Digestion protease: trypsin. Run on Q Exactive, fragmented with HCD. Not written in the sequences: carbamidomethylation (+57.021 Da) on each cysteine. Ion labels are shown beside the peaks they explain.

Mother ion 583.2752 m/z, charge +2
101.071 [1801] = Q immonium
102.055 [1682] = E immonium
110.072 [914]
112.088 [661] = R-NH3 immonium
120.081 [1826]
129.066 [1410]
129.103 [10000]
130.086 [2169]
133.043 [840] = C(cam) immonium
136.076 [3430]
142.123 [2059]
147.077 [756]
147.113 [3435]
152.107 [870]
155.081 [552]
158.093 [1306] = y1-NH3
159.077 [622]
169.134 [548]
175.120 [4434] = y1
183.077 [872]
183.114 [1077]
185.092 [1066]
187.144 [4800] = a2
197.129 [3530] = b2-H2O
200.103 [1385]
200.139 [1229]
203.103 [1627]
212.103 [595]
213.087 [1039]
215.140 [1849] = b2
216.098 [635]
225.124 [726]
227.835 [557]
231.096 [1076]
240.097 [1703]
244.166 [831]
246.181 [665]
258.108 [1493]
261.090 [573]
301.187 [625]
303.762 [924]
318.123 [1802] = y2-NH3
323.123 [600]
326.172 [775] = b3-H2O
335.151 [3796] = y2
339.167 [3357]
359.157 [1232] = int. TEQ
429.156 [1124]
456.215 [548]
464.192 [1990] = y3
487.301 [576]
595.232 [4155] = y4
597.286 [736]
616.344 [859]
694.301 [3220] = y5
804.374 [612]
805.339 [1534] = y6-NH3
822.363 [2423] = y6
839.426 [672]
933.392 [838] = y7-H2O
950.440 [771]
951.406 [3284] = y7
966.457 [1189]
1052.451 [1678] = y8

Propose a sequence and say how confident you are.
ITEQVMECR
Posterior probability: 90%

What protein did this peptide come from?
Protein sly1 homolog (Slh, Q24179), residues 536 to 544.

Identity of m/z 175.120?
The peak at m/z 175.120 is the ion y1, which here means the last residue (R), charge 1+.